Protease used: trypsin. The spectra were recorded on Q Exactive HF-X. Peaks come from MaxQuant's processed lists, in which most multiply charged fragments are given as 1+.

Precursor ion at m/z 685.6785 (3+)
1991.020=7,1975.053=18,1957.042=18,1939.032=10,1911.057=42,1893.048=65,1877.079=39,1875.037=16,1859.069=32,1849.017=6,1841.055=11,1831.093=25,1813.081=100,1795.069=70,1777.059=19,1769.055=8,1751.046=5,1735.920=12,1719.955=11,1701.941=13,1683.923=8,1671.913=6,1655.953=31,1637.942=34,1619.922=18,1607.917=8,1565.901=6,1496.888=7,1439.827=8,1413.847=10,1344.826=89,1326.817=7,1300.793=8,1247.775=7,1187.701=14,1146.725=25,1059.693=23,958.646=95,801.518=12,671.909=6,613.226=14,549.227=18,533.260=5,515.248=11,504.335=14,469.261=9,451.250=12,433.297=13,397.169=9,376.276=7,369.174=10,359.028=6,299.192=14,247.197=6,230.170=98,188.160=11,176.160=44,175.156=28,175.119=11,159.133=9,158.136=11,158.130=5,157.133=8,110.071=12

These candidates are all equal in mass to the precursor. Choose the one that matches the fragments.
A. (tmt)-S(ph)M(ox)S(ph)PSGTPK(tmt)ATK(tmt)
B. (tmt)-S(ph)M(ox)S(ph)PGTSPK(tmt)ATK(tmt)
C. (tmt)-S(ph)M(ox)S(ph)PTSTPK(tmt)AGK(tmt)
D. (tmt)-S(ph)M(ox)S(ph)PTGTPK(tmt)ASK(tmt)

The peptide is (tmt)-S(ph)M(ox)S(ph)PTSTPK(tmt)AGK(tmt) (C).

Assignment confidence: 0.90
Also possible: (tmt)-S(ph)M(ox)SPT(ph)STPK(tmt)AGK(tmt) [0.05]
Annotation (top candidate):
ion	m/z
intact tag	230.170
a1	369.174
y1	376.276
b1	397.169
y2	433.297
y3	504.335
b3-98	613.226
y5	958.646
y6	1059.693
y7	1146.725
y8	1247.775
y9-18	1326.817
y9	1344.826
y10-98	1413.847